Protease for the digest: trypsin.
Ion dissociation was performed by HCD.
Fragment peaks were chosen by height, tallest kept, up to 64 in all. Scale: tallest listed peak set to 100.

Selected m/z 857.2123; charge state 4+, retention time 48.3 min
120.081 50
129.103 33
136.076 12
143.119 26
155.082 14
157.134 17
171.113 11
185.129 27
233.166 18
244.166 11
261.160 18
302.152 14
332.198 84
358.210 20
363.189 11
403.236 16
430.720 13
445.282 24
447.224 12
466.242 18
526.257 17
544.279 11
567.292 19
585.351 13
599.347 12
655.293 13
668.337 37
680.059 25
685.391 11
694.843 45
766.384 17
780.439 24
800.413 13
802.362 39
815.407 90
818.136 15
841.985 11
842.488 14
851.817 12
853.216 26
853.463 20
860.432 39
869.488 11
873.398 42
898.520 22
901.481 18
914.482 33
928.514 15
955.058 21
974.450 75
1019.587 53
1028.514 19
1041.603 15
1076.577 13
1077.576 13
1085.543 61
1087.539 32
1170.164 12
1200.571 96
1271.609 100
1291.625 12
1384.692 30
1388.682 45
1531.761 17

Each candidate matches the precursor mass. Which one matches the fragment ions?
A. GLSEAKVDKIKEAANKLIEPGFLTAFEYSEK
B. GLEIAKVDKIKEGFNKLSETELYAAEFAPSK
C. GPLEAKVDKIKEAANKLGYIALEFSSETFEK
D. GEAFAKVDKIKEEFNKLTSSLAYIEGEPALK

Candidate A: GLSEAKVDKIKEAANKLIEPGFLTAFEYSEK.

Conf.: 99%
Assigned peaks: 120.081 -> imm(F) | 129.103 -> y(1)-H2O+ | 136.076 -> imm(Y) | 143.119 -> a(2)+ | 155.082 -> PG internal | 171.113 -> b(2)+ | 233.166 -> FL-CO internal | 261.160 -> FL internal | 302.152 -> PGF internal | 363.189 -> y(3)+ | 526.257 -> y(4)+ | 544.279 -> y(9)++ | 585.351 -> b(11)++ | 599.347 -> b(17)+++ | 655.293 -> y(5)+ | 680.059 -> b(19)+++ | 685.391 -> b(7)+ | 694.843 -> y(12)++ | 780.439 -> b(22)+++ | 800.413 -> b(8)+ | 802.362 -> y(6)+ | 818.136 -> b(23)+++ | 841.985 -> b(16)++ | 842.488 -> b(16)++ isotope | 851.817 -> b(24)+++ | 873.398 -> y(7)+ | 898.520 -> b(17)++ | 914.482 -> y(24)+++ | 928.514 -> b(9)+ | 955.058 -> b(18)++ | 974.450 -> y(8)+ | 1019.587 -> b(19)++ | 1041.603 -> b(10)+ | 1087.539 -> y(9)+ | 1170.164 -> b(22)++ | 1291.625 -> y(11)+ | 1388.682 -> y(12)+